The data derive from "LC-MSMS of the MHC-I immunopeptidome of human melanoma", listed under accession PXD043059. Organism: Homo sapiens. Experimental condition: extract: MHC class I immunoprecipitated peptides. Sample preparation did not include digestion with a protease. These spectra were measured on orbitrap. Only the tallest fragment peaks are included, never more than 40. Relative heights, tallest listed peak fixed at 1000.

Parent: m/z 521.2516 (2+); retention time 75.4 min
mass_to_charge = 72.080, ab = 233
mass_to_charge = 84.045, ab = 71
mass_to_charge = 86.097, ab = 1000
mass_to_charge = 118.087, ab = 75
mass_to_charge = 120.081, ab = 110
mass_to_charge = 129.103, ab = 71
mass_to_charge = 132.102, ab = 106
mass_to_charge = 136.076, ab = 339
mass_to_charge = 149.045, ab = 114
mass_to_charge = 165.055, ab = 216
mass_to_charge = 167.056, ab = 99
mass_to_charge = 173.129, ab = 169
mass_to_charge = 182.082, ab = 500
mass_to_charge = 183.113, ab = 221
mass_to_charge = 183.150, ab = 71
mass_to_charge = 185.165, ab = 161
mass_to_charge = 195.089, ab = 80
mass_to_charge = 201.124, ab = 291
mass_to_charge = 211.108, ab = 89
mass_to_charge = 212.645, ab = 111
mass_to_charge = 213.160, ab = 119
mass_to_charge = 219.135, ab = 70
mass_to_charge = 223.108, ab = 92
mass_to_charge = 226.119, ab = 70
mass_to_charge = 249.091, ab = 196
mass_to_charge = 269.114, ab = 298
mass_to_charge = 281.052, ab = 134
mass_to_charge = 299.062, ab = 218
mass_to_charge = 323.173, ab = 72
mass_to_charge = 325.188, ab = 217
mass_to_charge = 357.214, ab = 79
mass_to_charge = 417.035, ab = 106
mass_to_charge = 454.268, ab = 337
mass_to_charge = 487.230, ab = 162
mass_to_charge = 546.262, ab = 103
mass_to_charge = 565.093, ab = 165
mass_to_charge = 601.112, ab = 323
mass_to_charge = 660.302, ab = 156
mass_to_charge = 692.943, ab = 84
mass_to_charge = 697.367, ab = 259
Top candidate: M(ox)TSPLNLSY
Probability: 0.99
Monoisotopic mass: 1040.4848 Da | Precursor mass error: +3.6 ppm | Backbone bonds with an ion: 5 of 8 | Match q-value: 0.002 | Protein's organism: Homo sapiens | Order taken from the database: M1-T2, S3-L5
Annotated peaks: 86.10 = L/I immonium; 136.08 = Y immonium; 182.08 = y1+; 249.09 = b2+; 269.11 = y2+; 325.19 = PLN internal; 546.26 = b5+; 660.30 = b6+